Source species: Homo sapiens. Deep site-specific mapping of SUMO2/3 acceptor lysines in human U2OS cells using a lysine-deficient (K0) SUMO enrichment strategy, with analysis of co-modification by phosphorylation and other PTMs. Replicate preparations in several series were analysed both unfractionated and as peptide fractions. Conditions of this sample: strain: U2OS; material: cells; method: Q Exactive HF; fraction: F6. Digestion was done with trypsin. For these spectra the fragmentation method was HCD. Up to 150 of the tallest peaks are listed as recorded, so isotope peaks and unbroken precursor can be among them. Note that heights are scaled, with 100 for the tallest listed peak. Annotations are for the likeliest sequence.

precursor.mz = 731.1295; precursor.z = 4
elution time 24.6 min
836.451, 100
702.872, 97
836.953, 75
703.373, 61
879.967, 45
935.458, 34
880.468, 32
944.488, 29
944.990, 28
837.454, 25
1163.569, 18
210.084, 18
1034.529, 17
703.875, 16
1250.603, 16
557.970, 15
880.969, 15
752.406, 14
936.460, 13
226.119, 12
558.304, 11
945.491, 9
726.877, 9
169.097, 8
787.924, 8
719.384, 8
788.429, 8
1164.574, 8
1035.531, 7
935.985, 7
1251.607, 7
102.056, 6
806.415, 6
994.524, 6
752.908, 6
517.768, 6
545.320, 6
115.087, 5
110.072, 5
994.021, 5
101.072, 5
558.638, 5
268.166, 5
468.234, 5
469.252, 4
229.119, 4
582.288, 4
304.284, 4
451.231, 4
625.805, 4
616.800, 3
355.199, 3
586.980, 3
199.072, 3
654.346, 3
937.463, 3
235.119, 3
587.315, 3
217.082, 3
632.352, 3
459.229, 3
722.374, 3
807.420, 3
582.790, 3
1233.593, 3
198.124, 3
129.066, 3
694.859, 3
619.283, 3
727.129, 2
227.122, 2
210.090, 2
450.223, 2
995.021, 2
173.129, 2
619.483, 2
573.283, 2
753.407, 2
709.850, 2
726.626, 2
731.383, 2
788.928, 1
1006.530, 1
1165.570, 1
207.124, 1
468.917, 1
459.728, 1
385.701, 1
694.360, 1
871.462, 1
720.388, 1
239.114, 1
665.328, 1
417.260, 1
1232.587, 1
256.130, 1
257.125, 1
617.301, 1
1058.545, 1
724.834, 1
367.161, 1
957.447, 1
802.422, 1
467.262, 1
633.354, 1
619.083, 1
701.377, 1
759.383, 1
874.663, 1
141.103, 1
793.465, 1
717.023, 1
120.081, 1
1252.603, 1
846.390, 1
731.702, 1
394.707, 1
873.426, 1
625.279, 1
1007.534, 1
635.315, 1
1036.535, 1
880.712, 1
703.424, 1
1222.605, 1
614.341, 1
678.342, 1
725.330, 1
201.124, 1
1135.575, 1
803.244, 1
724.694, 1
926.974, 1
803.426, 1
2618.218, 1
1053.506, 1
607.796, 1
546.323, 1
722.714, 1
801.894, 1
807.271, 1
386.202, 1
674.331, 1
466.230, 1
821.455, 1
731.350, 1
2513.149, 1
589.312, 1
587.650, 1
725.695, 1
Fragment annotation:
ion	m/z
imm Q	101.072
imm E	102.056
imm F	120.081
PA-28 internal	141.103
PA internal	169.097
QP-28 internal	198.124
SE-18 internal	199.072
EV-28 internal	201.124
SE internal	217.082
QP internal	226.119
QP internal M+1	227.122
EV internal	229.119
SPA internal	256.130
PAV internal	268.166
SPAV internal	355.199
b7-18^2	394.707
b3	417.260
b8-18^2	459.229
b8-18^2 M+1	459.728
b8^2	468.234
y13^3	468.917
SRQP internal	469.252
b9^2	517.768
b4	545.320
b4 M+1	546.323
y16^3	557.970
y16^3 M+1	558.304
y16^3 M+2	558.638
b10-18^2	573.283
b10^2	582.288
b10^2 M+1	582.790
y17^3	586.980
y17^3 M+1	587.315
y17^3 M+2	587.650
b5-18	614.341
b11-18^2	616.800
b11-18^2 M+1	617.301
b11^2	625.805
b5	632.352
b5 M+1	633.354
y12^2	654.346
b12-18^2	665.328
b12^2	674.331
y13-17^2	694.360
b6-18	701.377
y13^2	702.872
y13^2 M+1	703.373
y13^2 M+2	703.875
b13^2	709.850
b6	719.384
b6 M+1	720.388
p-18^4	726.626
p-17^4	726.877
p-17^4 M+1	727.129
y14^2	752.406
y14^2 M+1	752.908
y14^2 M+2	753.407
b14^2	759.383
y15^2	787.924
y15^2 M+1	788.429
y15^2 M+2	788.928
b7	806.415
b7 M+1	807.420
y16^2	836.451
y16^2 M+1	836.953
y16^2 M+2	837.454
y17-17^2	871.462
y17^2	879.967
y17^2 M+1	880.468
y17^2 M+2	880.969
b8	935.458
b8 M+1	936.460
b8 M+2	937.463
y18^2	944.488
y18^2 M+1	944.990
y18^2 M+2	945.491
y19^2	994.021
y19^2 M+1	994.524
y19^2 M+2	995.021
a9	1006.530
a9 M+1	1007.534
b9	1034.529
b9 M+1	1035.531
b9 M+2	1036.535
y20^2	1058.545
a10	1135.575
b10	1163.569
b10 M+1	1164.574
b10 M+2	1165.570
a11	1222.605
b11-18	1232.587
b11	1250.603
b11 M+1	1251.607
b11 M+2	1252.603
Sequences that fit:
1. RFLQSSSEVESPAVPSSSRQPPAQPPR: 0.99
Chemical formula: C125H201N39O42
Calculated monoisotopic mass: 2920.4791 Da
Share of listed intensity explained: 89%
Backbone bonds with an ion: 13 of 26
Protein: Protein MCM10 homolog (MCM10, Q7L590)
Taxon: Homo sapiens
Measured neutral mass: 2920.489 Da
Residues the ladder does not order: R1-L3, S16-R27